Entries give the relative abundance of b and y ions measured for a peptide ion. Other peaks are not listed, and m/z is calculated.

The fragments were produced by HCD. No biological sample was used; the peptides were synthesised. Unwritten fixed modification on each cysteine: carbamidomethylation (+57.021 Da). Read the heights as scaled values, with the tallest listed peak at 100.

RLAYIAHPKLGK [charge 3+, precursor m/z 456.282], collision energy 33
1. m/z 147.113, Int. 19 (y(1))
2. m/z 159.113, Int. 3 (y(3)(2+))
3. m/z 204.134, Int. 18 (y(2))
4. m/z 271.687, Int. 6 (y(5)(2+))
5. m/z 317.218, Int. 27 (y(3))
6. m/z 340.216, Int. 5 (y(6)(2+))
7. m/z 341.230, Int. 10 (b(3))
8. m/z 413.240, Int. 8 (b(7)(2+))
9. m/z 445.313, Int. 9 (y(4))
10. m/z 504.293, Int. 39 (b(4))
11. m/z 525.814, Int. 9 (b(9)(2+))
12. m/z 542.366, Int. 69 (y(5))
13. m/z 610.867, Int. 7 (b(11)(2+))
14. m/z 617.377, Int. 27 (b(5))
15. m/z 679.425, Int. 6 (y(6))
16. m/z 688.414, Int. 100 (b(6))
17. m/z 750.462, Int. 6 (y(7))
18. m/z 825.473, Int. 22 (b(7))

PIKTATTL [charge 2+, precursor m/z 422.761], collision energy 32
1. m/z 132.102, Int. 100 (y(1))
2. m/z 211.144, Int. 40 (b(2))
3. m/z 233.150, Int. 90 (y(2))
4. m/z 256.166, Int. 3 (b(5)(2+))
5. m/z 306.689, Int. 9 (b(6)(2+))
6. m/z 317.692, Int. 1 (y(6)(2+))
7. m/z 339.239, Int. 20 (b(3))
8. m/z 357.213, Int. 16 (b(7)(2+))
9. m/z 374.234, Int. 6 (y(7)(2+))
10. m/z 440.287, Int. 19 (b(4))
11. m/z 506.282, Int. 5 (y(5))
12. m/z 511.324, Int. 17 (b(5))
13. m/z 612.372, Int. 23 (b(6))
14. m/z 634.377, Int. 57 (y(6))
15. m/z 713.419, Int. 15 (b(7))
16. m/z 747.461, Int. 25 (y(7))

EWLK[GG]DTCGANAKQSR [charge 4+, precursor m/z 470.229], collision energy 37
1. m/z 175.119, Int. 100 (y(1))
2. m/z 262.151, Int. 41 (y(2))
3. m/z 295.174, Int. 13 (y(5)(2+))
4. m/z 352.196, Int. 16 (y(6)(2+))
5. m/z 387.714, Int. 17 (y(7)(2+))
6. m/z 390.210, Int. 81 (y(3))
7. m/z 416.225, Int. 65 (y(8)(2+))
8. m/z 496.241, Int. 59 (y(9)(2+))
9. m/z 518.305, Int. 94 (y(4))
10. m/z 546.764, Int. 32 (y(10)(2+))
11. m/z 589.342, Int. 84 (y(5))
12. m/z 604.278, Int. 38 (y(11)(2+))
13. m/z 703.385, Int. 84 (y(6))
14. m/z 774.422, Int. 29 (y(7))
15. m/z 831.443, Int. 70 (y(8))
16. m/z 991.474, Int. 18 (y(9))

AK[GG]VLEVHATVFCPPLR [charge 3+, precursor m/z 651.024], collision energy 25
1. m/z 175.119, Int. 6 (y(1))
2. m/z 314.182, Int. 17 (b(2))
3. m/z 413.251, Int. 12 (b(3))
4. m/z 446.256, Int. 26 (b(7)(2+))
5. m/z 481.775, Int. 21 (b(8)(2+))
6. m/z 482.309, Int. 18 (y(4))
7. m/z 532.298, Int. 13 (b(9)(2+))
8. m/z 581.833, Int. 8 (b(10)(2+))
9. m/z 599.313, Int. 19 (y(10)(2+))
10. m/z 642.339, Int. 28 (y(5))
11. m/z 648.848, Int. 19 (y(11)(2+))
12. m/z 655.377, Int. 13 (b(5))
13. m/z 713.369, Int. 15 (y(12)(2+))
14. m/z 735.382, Int. 6 (b(12)(2+))
15. m/z 754.446, Int. 8 (b(6))
16. m/z 769.911, Int. 55 (y(13)(2+))
17. m/z 789.408, Int. 38 (y(6))
18. m/z 819.445, Int. 100 (y(14)(2+))
19. m/z 888.476, Int. 13 (y(7))
20. m/z 989.524, Int. 28 (y(8))
21. m/z 1060.561, Int. 20 (y(9))

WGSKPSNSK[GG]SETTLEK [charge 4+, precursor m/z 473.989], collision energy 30
1. m/z 147.113, Int. 42 (y(1))
2. m/z 195.123, Int. 2 (y(3)(2+))
3. m/z 244.108, Int. 4 (b(2))
4. m/z 245.647, Int. 5 (y(4)(2+))
5. m/z 276.155, Int. 39 (y(2))
6. m/z 296.171, Int. 6 (y(5)(2+))
7. m/z 331.140, Int. 2 (b(3))
8. m/z 389.239, Int. 42 (y(3))
9. m/z 422.701, Int. 27 (b(8)(2+))
10. m/z 434.874, Int. 3 (b(11)(3+))
11. m/z 490.287, Int. 71 (y(4))
12. m/z 502.239, Int. 3 (b(13)(3+))
13. m/z 550.616, Int. 19 (y(14)(3+))
14. m/z 568.793, Int. 14 (y(9)(2+))
15. m/z 569.623, Int. 14 (y(15)(3+))
16. m/z 587.286, Int. 3 (b(10)(2+))
17. m/z 591.335, Int. 100 (y(5))
18. m/z 625.815, Int. 3 (y(10)(2+))
19. m/z 643.320, Int. 5 (b(6))
20. m/z 669.331, Int. 5 (y(11)(2+))
21. m/z 717.857, Int. 27 (y(12)(2+))
22. m/z 720.377, Int. 24 (y(6))
23. m/z 781.905, Int. 4 (y(13)(2+))
24. m/z 807.409, Int. 63 (y(7))
25. m/z 809.397, Int. 8 (b(14)(2+))
26. m/z 844.395, Int. 11 (b(8))

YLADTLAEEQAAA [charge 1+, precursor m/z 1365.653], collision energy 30
1. m/z 348.192, Int. 33 (b(3))
2. m/z 463.219, Int. 52 (b(4))
3. m/z 564.266, Int. 87 (b(5))
4. m/z 677.350, Int. 100 (b(6))
5. m/z 748.388, Int. 82 (b(7))
6. m/z 877.430, Int. 48 (b(8))
7. m/z 1006.473, Int. 39 (b(9))
8. m/z 1205.568, Int. 37 (b(11))

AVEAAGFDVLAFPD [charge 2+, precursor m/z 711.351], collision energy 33
1. m/z 171.113, Int. 7 (b(2))
2. m/z 231.098, Int. 100 (y(2))
3. m/z 300.155, Int. 6 (b(3))
4. m/z 371.193, Int. 5 (b(4))
5. m/z 378.166, Int. 10 (y(3))
6. m/z 442.230, Int. 3 (b(5))
7. m/z 499.251, Int. 2 (b(6))
8. m/z 646.320, Int. 2 (b(7))
9. m/z 761.346, Int. 5 (b(8))
10. m/z 860.415, Int. 5 (b(9))
11. m/z 973.499, Int. 2 (b(10))
12. m/z 1044.536, Int. 2 (b(11))

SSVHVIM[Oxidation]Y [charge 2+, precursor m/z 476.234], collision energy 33
1. m/z 175.071, Int. 15 (b(2))
2. m/z 182.081, Int. 100 (y(1))
3. m/z 255.637, Int. 3 (b(5)(2+))
4. m/z 312.179, Int. 5 (b(6)(2+))
5. m/z 329.117, Int. 19 (y(2))
6. m/z 385.697, Int. 8 (b(7)(2+))
7. m/z 411.199, Int. 65 (b(4))
8. m/z 442.201, Int. 2 (y(3))
9. m/z 510.267, Int. 93 (b(5))
10. m/z 623.351, Int. 61 (b(6))
11. m/z 770.387, Int. 12 (b(7))
12. m/z 777.396, Int. 2 (y(6))

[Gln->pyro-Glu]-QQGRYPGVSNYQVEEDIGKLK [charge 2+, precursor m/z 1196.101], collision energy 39
1. m/z 147.113, Int. 32 (y(1))
2. m/z 240.098, Int. 29 (b(2))
3. m/z 260.197, Int. 61 (y(2))
4. m/z 297.119, Int. 7 (b(3))
5. m/z 388.292, Int. 27 (y(3))
6. m/z 445.313, Int. 65 (y(4))
7. m/z 453.220, Int. 94 (b(4))
8. m/z 558.397, Int. 41 (y(5))
9. m/z 616.284, Int. 71 (b(5))
10. m/z 617.286, Int. 49 (b(11)(2+))
11. m/z 673.424, Int. 11 (y(6))
12. m/z 770.358, Int. 34 (b(7))
13. m/z 802.467, Int. 10 (y(7))
14. m/z 869.426, Int. 74 (b(8))
15. m/z 931.509, Int. 8 (y(8))
16. m/z 956.458, Int. 34 (b(9))
17. m/z 1070.501, Int. 89 (b(10))
18. m/z 1123.048, Int. 14 (b(20)(2+))
19. m/z 1233.565, Int. 40 (b(11))
20. m/z 1361.623, Int. 62 (b(12))
21. m/z 1460.692, Int. 17 (b(13))
22. m/z 1589.734, Int. 20 (b(14))
23. m/z 1718.777, Int. 12 (b(15))
24. m/z 1833.804, Int. 100 (b(16))

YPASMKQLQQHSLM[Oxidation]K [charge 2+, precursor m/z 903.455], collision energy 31
1. m/z 147.113, Int. 4 (y(1))
2. m/z 261.123, Int. 50 (b(2))
3. m/z 294.148, Int. 43 (y(2))
4. m/z 332.160, Int. 24 (b(3))
5. m/z 407.232, Int. 21 (y(3))
6. m/z 419.193, Int. 21 (b(4))
7. m/z 494.264, Int. 38 (y(4))
8. m/z 550.233, Int. 26 (b(5))
9. m/z 628.843, Int. 14 (y(10)(2+))
10. m/z 631.323, Int. 35 (y(5))
11. m/z 678.328, Int. 47 (b(6))
12. m/z 694.363, Int. 12 (y(11)(2+))
13. m/z 700.343, Int. 39 (b(12)(2+))
14. m/z 737.879, Int. 42 (y(12)(2+))
15. m/z 756.885, Int. 37 (b(13)(2+))
16. m/z 759.382, Int. 18 (y(6))
17. m/z 773.397, Int. 21 (y(13)(2+))
18. m/z 806.387, Int. 33 (b(7))
19. m/z 821.924, Int. 100 (y(14)(2+))
20. m/z 830.403, Int. 59 (b(14)(2+))
21. m/z 887.440, Int. 28 (y(7))
22. m/z 919.471, Int. 37 (b(8))
23. m/z 1000.524, Int. 30 (y(8))
24. m/z 1128.583, Int. 47 (y(9))
25. m/z 1175.588, Int. 26 (b(10))
26. m/z 1256.678, Int. 36 (y(10))
27. m/z 1312.647, Int. 36 (b(11))
28. m/z 1387.719, Int. 15 (y(11))
29. m/z 1399.679, Int. 24 (b(12))
30. m/z 1474.750, Int. 14 (y(12))
31. m/z 1512.763, Int. 19 (b(13))

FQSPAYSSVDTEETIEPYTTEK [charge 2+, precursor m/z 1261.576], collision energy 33
1. m/z 147.113, Int. 3 (y(1))
2. m/z 276.134, Int. 20 (b(2))
3. m/z 363.166, Int. 12 (b(3))
4. m/z 377.203, Int. 12 (y(3))
5. m/z 460.219, Int. 2 (b(4))
6. m/z 478.251, Int. 21 (y(4))
7. m/z 531.256, Int. 3 (b(5))
8. m/z 641.314, Int. 6 (y(5))
9. m/z 694.320, Int. 5 (b(6))
10. m/z 738.367, Int. 100 (y(6))
11. m/z 781.352, Int. 1 (b(7))
12. m/z 867.409, Int. 24 (y(7))
13. m/z 980.494, Int. 6 (y(8))
14. m/z 1080.497, Int. 3 (y(19)(2+))
15. m/z 1081.541, Int. 10 (y(9))
16. m/z 1210.584, Int. 7 (y(10))
17. m/z 1339.626, Int. 5 (y(11))
18. m/z 1440.674, Int. 7 (y(12))
19. m/z 1555.701, Int. 11 (y(13))
20. m/z 1654.769, Int. 3 (y(14))
21. m/z 1655.744, Int. 3 (b(15))
22. m/z 1741.801, Int. 4 (y(15))
23. m/z 1828.833, Int. 5 (y(16))
24. m/z 1991.897, Int. 1 (y(17))

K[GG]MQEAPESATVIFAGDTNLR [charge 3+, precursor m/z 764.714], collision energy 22
1. m/z 175.119, Int. 3 (y(1))
2. m/z 288.203, Int. 2 (y(2))
3. m/z 374.186, Int. 3 (b(2))
4. m/z 402.246, Int. 3 (y(3))
5. m/z 447.227, Int. 9 (y(8)(2+))
6. m/z 502.244, Int. 2 (b(3))
7. m/z 503.294, Int. 6 (y(4))
8. m/z 503.769, Int. 11 (y(9)(2+))
9. m/z 508.229, Int. 2 (b(8)(2+))
10. m/z 543.748, Int. 3 (b(9)(2+))
11. m/z 553.304, Int. 4 (y(10)(2+))
12. m/z 594.272, Int. 25 (b(10)(2+))
13. m/z 603.828, Int. 3 (y(11)(2+))
14. m/z 618.321, Int. 13 (y(5))
15. m/z 631.287, Int. 3 (b(4))
16. m/z 643.806, Int. 31 (b(11)(2+))
17. m/z 675.342, Int. 100 (y(6))
18. m/z 700.348, Int. 50 (b(12)(2+))
19. m/z 702.324, Int. 22 (b(5))
20. m/z 746.379, Int. 56 (y(7))
21. m/z 747.383, Int. 12 (y(14)(2+))
22. m/z 773.882, Int. 28 (b(13)(2+))
23. m/z 795.910, Int. 4 (y(15)(2+))
24. m/z 809.401, Int. 25 (b(14)(2+))
25. m/z 837.911, Int. 3 (b(15)(2+))
26. m/z 893.448, Int. 83 (y(8))
27. m/z 895.425, Int. 5 (b(16)(2+))
28. m/z 928.419, Int. 4 (b(7))
29. m/z 945.949, Int. 3 (b(17)(2+))
30. m/z 1006.532, Int. 54 (y(9))
31. m/z 1015.451, Int. 2 (b(8))
32. m/z 1059.512, Int. 2 (b(19)(2+))
33. m/z 1086.488, Int. 6 (b(9))
34. m/z 1105.600, Int. 8 (y(10))
35. m/z 1187.536, Int. 6 (b(10))
36. m/z 1206.648, Int. 3 (y(11))
37. m/z 1286.604, Int. 18 (b(11))
38. m/z 1399.689, Int. 5 (b(12))

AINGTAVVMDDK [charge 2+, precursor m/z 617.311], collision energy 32
1. m/z 147.113, Int. 11 (y(1))
2. m/z 185.128, Int. 50 (b(2))
3. m/z 262.140, Int. 31 (y(2))
4. m/z 299.171, Int. 10 (b(3))
5. m/z 356.193, Int. 3 (b(4))
6. m/z 377.167, Int. 24 (y(3))
7. m/z 457.241, Int. 4 (b(5))
8. m/z 508.207, Int. 58 (y(4))
9. m/z 528.278, Int. 1 (b(6))
10. m/z 607.276, Int. 66 (y(5))
11. m/z 706.344, Int. 40 (y(6))
12. m/z 777.381, Int. 55 (y(7))
13. m/z 878.429, Int. 25 (y(8))
14. m/z 935.450, Int. 52 (y(9))
15. m/z 1049.493, Int. 100 (y(10))

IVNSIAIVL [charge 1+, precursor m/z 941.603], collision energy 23
1. m/z 327.203, Int. 5 (b(3))
2. m/z 414.235, Int. 13 (b(4))
3. m/z 415.292, Int. 1 (y(4))
4. m/z 527.319, Int. 26 (b(5))
5. m/z 528.376, Int. 1 (y(5))
6. m/z 598.356, Int. 100 (b(6))
7. m/z 711.440, Int. 91 (b(7))
8. m/z 729.451, Int. 2 (y(7))
9. m/z 810.508, Int. 61 (b(8))